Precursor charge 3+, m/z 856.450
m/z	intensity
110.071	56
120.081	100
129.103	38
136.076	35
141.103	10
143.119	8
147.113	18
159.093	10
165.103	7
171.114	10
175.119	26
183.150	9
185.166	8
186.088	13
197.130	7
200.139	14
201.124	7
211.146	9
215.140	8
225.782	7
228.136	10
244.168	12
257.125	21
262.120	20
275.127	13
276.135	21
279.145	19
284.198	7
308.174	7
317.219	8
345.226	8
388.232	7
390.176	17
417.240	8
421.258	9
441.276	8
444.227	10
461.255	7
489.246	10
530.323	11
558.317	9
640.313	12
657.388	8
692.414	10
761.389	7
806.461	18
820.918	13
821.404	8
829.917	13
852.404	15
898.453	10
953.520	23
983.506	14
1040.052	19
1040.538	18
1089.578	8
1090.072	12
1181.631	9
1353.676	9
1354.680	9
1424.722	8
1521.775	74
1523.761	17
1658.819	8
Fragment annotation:
- y1, 175.119
- y3, 345.226
- y6, 692.414
- y7, 806.461
- y8, 953.520
- y10, 1181.631
- y12, 1353.676
- y13, 1424.722
- y14, 1521.775
- y14(2+), 761.389
- y15, 1658.819
- y15(2+), 829.917
- y16(2+), 898.453
- y18(2+), 983.506
- y19(2+), 1040.052
- y20(2+), 1089.578
- b3, 262.120
- b4, 390.176
- b5, 489.246
- y4-NH3, 441.276
- y11-NH3(2+), 640.313
- y15-H2O(2+), 820.918
- y15-NH3(2+), 821.404
- a5, 461.255
- internal-AV-CO, 143.119
- internal-AV, 171.114
- internal-QV-CO, 200.139
- internal-QV, 228.136
- internal-HH, 275.127
- internal-FQ, 276.135
- internal-VLA, 284.198
- internal-AVH, 308.174
- internal-LAVH, 421.258
- immonium H, 110.071
- immonium F, 120.081
- y20(2+)+i, 1090.072
- y12+i, 1354.680
Top hit: GGFQVLAVHHPAGDEVFNSFIVAR (fairly high, 90%)
Molecular formula: C118H175N33O32; Calculated monoisotopic mass: 2566.3081 Da; Matched intensity: 64%; Neutral mass: 2566.328 Da

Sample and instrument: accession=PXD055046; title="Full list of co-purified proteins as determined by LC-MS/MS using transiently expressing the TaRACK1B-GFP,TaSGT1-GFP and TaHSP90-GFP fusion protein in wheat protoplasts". The sample was obtained from Triticum aestivum. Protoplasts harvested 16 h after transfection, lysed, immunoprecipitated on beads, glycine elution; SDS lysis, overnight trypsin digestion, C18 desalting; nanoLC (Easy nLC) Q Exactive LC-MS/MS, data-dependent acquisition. Conditions of this sample: material: protoplasts; genotype: transient expression of TaSGT1-GFP; treatment: bait TaSGT1-GFP; time: 16 h after transfection; extract: immunoprecipitation eluate. Cleavage enzyme: trypsin. Peptide fragmentation: HCD.